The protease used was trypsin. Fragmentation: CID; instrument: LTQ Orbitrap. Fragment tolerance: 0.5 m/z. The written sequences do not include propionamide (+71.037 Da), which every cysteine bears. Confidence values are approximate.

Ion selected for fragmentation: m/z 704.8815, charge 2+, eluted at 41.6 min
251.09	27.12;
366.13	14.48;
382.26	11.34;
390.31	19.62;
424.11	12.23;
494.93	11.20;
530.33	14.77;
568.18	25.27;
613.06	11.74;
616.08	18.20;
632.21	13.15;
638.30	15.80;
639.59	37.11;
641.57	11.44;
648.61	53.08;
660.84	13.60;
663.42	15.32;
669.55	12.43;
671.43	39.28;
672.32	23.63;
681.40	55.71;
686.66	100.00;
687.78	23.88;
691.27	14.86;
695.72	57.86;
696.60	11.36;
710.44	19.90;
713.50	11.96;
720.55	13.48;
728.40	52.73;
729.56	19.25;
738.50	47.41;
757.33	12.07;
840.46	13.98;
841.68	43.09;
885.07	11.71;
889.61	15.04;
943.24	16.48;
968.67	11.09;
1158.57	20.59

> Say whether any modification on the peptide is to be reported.
Modifications to report: none.

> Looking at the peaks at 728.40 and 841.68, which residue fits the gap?
The gap amounts to 113.28; the matching residue is leucine or isoleucine (L/I) at residue mass 113.08.

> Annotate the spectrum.
390.31,y4
671.43,y7 +PAL
728.40,y8 +G
841.68,y9 +L
1158.57,y12 +DTT
648.61,y13^2+ +H
251.09,b2 +IH
366.13,b3 +D
568.18,b5 +TT
681.40,b6 +L
738.50,b7 +G
639.59,y13-H2O^2+
663.42,b6-H2O
710.44,y8-H2O or a7
695.72,parent-H2O^2+
729.56,y8 M+1

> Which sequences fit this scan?
IHDTTLGPALGGTR, confident, 99%

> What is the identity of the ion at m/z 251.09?
m/z 251.09 corresponds to b2, i.e. the first 2 residues (IH), charge 1+.

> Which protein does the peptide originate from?
Glu/Leu/Phe/Val dehydrogenase (CPZ25_019405, A0A4P9CF56), residues 31 to 44.